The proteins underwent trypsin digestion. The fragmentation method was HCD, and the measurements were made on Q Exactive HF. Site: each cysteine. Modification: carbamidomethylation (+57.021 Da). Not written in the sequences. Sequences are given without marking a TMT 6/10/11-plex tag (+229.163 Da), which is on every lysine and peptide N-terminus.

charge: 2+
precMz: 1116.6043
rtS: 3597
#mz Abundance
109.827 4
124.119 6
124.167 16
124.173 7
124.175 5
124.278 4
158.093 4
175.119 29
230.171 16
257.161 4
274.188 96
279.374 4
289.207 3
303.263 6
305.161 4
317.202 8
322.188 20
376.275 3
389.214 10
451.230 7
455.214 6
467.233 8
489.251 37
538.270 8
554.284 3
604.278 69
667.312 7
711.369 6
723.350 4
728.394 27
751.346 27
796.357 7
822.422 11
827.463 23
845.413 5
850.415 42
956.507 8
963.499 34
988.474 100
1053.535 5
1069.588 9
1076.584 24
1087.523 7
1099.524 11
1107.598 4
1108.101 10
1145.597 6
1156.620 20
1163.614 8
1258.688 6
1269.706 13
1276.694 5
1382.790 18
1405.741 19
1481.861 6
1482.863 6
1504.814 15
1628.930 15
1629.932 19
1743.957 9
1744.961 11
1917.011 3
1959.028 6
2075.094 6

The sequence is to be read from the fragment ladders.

The precursor appears at m/z 1116.6043 with charge 2+; its neutral mass is 2231.194 Da.

y series | from C-terminus | start H2O + H+ (19.018):
y1 175.119: +156.101 = R
y2 274.188: +99.069 = V
y3 389.214: +115.026 = D
y? 728.394: +339.180 = a gap, not read here
y? 827.463: +99.069 = V
y? 956.507: +129.044 = E
y? 1069.588: +113.081 = L/I
y? 1156.620: +87.032 = S
y? 1269.706: +113.086 = L/I
y? 1382.790: +113.084 = L/I
y? 1481.861: +99.071 = V
y? 1628.930: +147.069 = F
y? 1743.957: +115.027 = D
The last y ion falls 488.24 short of MH+, which corresponds to possibly C(+57.02) + V, or M + Q, after taking off the terminal +229.16

Stepping through the b ions from the N-terminus, beginning from a proton (1.007):
b1 317.202: +316.195 = S with the terminal +229.16
b3 489.251: +172.049 = possibly D + G
b4 604.278: +115.027 = D
b5 751.346: +147.068 = F
b6 850.415: +99.069 = V
b7 963.499: +113.084 = L/I
b8 1076.584: +113.085 = L/I
b9 1163.614: +87.030 = S
b10 1276.694: +113.080 = L/I
b11 1405.741: +129.047 = E
b12 1504.814: +99.073 = V
b? 1959.028: +454.214 = a gap, not read here
Subtracting water and the last b ion from MH+: 255.16 = possibly R + V

The steps fix S(172.049 Da)DFVLLSLEV(339.180 Da)DVR, where a mass stands for residues that they leave open. Leu and Ile weigh the same, so both are written L.

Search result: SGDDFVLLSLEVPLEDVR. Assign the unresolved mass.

The gap of 172.049 is GD, calculated 172.048.
The gap of 339.180 is PLE, calculated 339.179.
Peptide mass: 2231.189 Da (calculated).

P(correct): 99%
Assignments: y1 = 175.119, y2 = 274.188, y3 = 389.214, y6 = 728.394, y7 = 827.463, y8 = 956.507, y9 = 1069.588, y10 = 1156.620, y11 = 1269.706, y12 = 1382.790, y13 = 1481.861, y14 = 1628.930, y15 = 1743.957, b1 = 317.202, b3 = 489.251, b4 = 604.278, b5 = 751.346, b6 = 850.415, b7 = 963.499, b8 = 1076.584, b9 = 1163.614, b10 = 1276.694, b11 = 1405.741, b12 = 1504.814, b16 = 1959.028, y1-NH3 = 158.093, y2-NH3 = 257.161, y6-NH3 = 711.369, b9-H2O = 1145.597, b10-H2O = 1258.688, a1 = 289.207, a5 = 723.350, a6 = 822.422, p-H2O²⁺ = 1107.598, int PLED = 455.214, int PLEDV = 554.284, tag ion = 230.171, p-H2O²⁺ iso1 = 1108.101, y13 iso1 = 1482.863, y14 iso1 = 1629.932, y15 iso1 = 1744.961